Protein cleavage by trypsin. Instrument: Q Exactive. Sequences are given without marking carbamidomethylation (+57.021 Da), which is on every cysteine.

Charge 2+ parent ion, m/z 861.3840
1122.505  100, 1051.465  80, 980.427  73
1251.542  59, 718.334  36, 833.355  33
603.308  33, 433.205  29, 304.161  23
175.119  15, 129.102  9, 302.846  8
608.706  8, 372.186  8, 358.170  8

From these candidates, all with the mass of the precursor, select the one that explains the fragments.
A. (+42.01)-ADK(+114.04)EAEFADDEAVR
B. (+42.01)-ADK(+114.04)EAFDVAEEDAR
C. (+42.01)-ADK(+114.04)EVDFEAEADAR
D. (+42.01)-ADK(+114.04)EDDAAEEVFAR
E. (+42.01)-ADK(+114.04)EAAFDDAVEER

Option E: (+42.01)-ADK(+114.04)EAAFDDAVEER. Matched b and y ions by option: 4 for A, 4 for B, 3 for C, 3 for D and 10 for E.

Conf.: confident, 99%
Marked peaks:
- y1, 175.119
- y2, 304.161
- int. DK(+114.04), 358.170
- int. K(+114.04)E, 372.186
- y3, 433.205
- y5, 603.308
- y6, 718.334
- y7, 833.355
- y8, 980.427
- y9, 1051.465
- y10, 1122.505
- y11, 1251.542